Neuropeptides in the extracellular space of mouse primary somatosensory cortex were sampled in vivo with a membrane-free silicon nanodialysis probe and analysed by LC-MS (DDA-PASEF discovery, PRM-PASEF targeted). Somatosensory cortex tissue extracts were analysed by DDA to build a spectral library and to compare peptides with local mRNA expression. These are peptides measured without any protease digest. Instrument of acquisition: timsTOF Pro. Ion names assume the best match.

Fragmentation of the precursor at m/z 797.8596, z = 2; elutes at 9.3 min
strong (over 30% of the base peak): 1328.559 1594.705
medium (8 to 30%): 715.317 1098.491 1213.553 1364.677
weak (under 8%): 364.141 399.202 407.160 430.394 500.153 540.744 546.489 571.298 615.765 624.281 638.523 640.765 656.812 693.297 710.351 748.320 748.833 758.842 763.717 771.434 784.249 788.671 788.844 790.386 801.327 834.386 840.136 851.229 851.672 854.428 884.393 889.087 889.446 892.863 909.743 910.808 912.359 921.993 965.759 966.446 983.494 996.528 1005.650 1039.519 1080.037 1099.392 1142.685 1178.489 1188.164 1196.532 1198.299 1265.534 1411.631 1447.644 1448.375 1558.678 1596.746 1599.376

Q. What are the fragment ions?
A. y10 at 1178.489, y11 +S at 1265.534, y13++ +MV at 748.320, b7++ at 399.202, b8 +G at 854.428, b11 +ETE at 1213.553, b12 +D at 1328.559, b13++ +T at 715.317, y3-H2O at 364.141, b9-NH3 at 966.446, b11-NH3 at 1196.532, b13-H2O at 1411.631, parent-H2O++ at 788.844, parent at 1594.705

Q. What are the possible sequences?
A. VMVSHRSGETEDTF [0.99]

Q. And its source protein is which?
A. Gamma-enolase (Eno2, P17183), residues 367 to 380 (not unique: other genes encoding it, 3).

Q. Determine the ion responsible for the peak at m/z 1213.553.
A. The annotation at m/z 1213.553 is b11, which stands for the first 11 residues (VMVSHRSGETE), charge 1+.

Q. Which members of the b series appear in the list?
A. b7, b8, b11, b12 and b13.

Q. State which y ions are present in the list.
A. y10, y11 and y13.